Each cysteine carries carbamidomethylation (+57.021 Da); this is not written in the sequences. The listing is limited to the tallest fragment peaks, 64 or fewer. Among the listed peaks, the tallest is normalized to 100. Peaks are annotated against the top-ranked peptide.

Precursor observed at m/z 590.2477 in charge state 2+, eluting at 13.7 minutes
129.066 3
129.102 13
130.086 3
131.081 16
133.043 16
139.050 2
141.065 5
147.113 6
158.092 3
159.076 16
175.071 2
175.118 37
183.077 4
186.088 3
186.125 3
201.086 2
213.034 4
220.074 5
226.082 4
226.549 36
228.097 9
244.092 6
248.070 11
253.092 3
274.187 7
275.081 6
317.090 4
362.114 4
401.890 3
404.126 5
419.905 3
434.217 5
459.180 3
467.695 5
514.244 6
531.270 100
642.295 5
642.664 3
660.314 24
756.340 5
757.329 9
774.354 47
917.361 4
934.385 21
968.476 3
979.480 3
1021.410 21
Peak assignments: y1+ +R = 175.118, y2+ +V = 274.187, y3+ +C = 434.217, y4+ +P = 531.270, y5+ +E = 660.314, y6+ +N = 774.354, y7+ +C = 934.385, y7++ = 467.695, y8+ +S = 1021.410, b2+ +AS = 159.076, y1-NH3+ = 158.092, y4-NH3+ = 514.244, y6-H2O+ = 756.340, y6-NH3+ = 757.329, y7-NH3+ = 917.361, y7-NH3++ = 459.180, b2-H2O+ = 141.065, b3-H2O+ = 228.097, a2+ = 131.081, int. SS = 175.071, int. SC-CO = 220.074, int. NE-H2O = 226.082, int. NE = 244.092, int. SC = 248.070, int. CN = 275.081, int. SCN = 362.114, int. CNE = 404.126, C(cam) immonium = 133.043
Peptide: ASSCNEPCVR
Est. probability: 99%
Modifications: only the fixed ones | Theoretical neutral mass: 1178.4808 Da | Error: +0.0 ppm | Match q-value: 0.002 | Observed mass: 1178.481 Da

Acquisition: Recorded for this sample: material: tomb wall material. Cleaved with trypsin. For these measurements the instrument was Orbitrap Exploris 480.